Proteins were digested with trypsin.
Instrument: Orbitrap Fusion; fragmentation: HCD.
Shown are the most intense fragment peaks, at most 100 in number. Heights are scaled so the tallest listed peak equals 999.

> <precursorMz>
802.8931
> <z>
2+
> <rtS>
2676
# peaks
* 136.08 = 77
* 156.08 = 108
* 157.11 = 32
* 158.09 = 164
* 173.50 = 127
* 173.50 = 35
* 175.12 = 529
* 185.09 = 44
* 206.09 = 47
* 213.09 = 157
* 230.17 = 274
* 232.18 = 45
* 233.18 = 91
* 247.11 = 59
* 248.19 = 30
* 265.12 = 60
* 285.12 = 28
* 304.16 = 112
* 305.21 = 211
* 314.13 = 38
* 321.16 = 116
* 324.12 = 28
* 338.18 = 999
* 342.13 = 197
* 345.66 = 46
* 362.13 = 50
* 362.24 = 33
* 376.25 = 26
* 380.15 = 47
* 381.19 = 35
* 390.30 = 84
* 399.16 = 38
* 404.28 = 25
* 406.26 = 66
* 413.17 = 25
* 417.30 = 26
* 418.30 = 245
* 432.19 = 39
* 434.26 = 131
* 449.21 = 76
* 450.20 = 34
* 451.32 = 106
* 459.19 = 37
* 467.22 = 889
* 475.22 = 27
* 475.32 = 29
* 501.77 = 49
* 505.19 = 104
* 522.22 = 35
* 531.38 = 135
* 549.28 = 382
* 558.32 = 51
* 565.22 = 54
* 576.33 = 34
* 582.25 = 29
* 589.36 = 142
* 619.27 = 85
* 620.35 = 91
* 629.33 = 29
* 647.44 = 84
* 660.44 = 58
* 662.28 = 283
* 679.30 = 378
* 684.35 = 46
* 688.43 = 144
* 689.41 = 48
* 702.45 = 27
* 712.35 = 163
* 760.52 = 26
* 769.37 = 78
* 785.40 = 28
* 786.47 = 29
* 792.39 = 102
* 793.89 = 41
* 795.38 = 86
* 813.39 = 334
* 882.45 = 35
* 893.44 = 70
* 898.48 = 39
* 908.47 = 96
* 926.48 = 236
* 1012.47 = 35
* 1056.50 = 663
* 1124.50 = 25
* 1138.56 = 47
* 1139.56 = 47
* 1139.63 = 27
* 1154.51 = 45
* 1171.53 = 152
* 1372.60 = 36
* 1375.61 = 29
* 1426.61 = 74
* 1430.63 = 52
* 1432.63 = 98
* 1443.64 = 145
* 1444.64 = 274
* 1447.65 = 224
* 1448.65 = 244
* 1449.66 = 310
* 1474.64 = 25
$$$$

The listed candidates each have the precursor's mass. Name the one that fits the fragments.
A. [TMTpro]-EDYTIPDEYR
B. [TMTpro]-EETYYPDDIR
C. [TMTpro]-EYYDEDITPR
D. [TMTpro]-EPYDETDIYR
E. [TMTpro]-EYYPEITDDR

Chosen: A ([TMTpro]-EDYTIPDEYR).

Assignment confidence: confident, 99%
What each peak is: y2 = 338.18, y3 = 467.22, y8 = 1056.50, y1 = 175.12, b2 = 549.28, y5 = 679.30, b4 = 813.39, y5-NH3 = 662.28, b5 = 926.48, tag ion = 305.21, int PDE = 342.13, y1-NH3 = 158.09, b3 = 712.35, int PD = 213.09, y9 = 1171.53, b1 = 434.26, y2-NH3 = 321.16, int PDEY = 505.19, y6 = 792.39, b5-H2O = 908.47, b4-H2O = 795.38, imm Y = 136.08, y3-H2O = 449.21, y7 = 893.44, a1 = 406.26, int YT = 265.12, int YT-H2O = 247.11, y4-NH3 = 565.22, int DYT-H2O = 362.13, b7 M+1 = 1139.56, b7 = 1138.56, int DYT = 380.15, a3 = 684.35, y9-NH3 = 1154.51, int PD-CO = 185.09, prec-H2O²⁺ = 793.89, a5 = 898.48, y3-NH3 = 450.20, y1-H2O = 157.11, y4 = 582.25, int PDE-H2O = 324.12, a4 = 785.40